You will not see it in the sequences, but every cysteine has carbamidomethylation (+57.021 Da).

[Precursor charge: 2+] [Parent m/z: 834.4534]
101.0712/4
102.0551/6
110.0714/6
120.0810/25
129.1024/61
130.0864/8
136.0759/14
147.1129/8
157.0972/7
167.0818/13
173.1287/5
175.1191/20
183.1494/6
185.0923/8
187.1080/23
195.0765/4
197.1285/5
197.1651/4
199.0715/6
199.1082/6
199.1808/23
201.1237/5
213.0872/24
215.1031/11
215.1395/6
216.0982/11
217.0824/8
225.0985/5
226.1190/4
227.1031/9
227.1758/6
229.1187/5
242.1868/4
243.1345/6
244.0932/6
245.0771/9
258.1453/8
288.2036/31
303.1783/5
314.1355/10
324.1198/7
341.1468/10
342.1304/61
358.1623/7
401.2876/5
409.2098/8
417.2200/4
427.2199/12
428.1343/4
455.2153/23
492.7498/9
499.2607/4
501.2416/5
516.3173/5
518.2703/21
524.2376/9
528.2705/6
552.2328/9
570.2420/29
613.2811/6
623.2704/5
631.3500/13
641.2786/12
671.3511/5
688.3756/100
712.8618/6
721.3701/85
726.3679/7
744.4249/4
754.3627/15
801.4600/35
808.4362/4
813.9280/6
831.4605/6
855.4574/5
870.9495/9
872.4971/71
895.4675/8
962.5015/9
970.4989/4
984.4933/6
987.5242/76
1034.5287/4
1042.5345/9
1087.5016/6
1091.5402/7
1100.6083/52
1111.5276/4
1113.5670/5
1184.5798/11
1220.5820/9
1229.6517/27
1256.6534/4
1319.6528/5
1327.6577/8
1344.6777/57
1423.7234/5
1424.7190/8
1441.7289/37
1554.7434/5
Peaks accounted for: [(175.1191, "y1"), (303.1783, "y2"), (417.2200, "y3"), (518.2703, "y4"), (631.3500, "y5"), (688.3756, "y6"), (801.4600, "y7"), (872.4971, "y8"), (987.5242, "y9"), (1100.6083, "y10"), (1229.6517, "y11"), (1344.6777, "y12"), (1441.7289, "y13"), (721.3701, "y13 2+"), (227.1758, "b2"), (501.2416, "y4-NH3"), (671.3511, "y6-NH3"), (970.4989, "y9-NH3"), (1327.6577, "y12-NH3"), (1423.7234, "y13-H2O"), (712.8618, "y13-NH3 2+"), (199.1808, "a2"), (185.0923, "int PN(deam)-CO"), (197.1285, "int IT-H2O"), (201.1237, "int ID-CO"), (213.0872, "int PN(deam)"), (215.1395, "int IT"), (216.0982, "int TN"), (217.0824, "int N(deam)E-CO"), (229.1187, "int ID"), (243.1345, "int EI"), (245.0771, "int N(deam)E"), (324.1198, "int PN(deam)E-H2O"), (342.1304, "int PN(deam)E"), (358.1623, "int N(deam)EI"), (455.2153, "int LPN(deam)E"), (570.2420, "int PN(deam)EID"), (641.2786, "int PN(deam)EIDA"), (101.0712, "imm Q"), (102.0551, "imm E"), (1424.7190, "y13-H2O iso1")]
Match: ILPN(deam)EIDAIGITNQR - confident
Calculated monoisotopic mass: 1666.8890 Da; Mass error: +1.9 ppm; Explained intensity: 63%

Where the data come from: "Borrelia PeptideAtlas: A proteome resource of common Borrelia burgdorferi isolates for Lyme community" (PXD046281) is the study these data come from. The sample under study is from Borreliella burgdorferi. Sample conditions: run type: fraction series; strain: B31-5A4; extract: total proteome, high pH reversed-phase fractionation; fraction: fraction 13.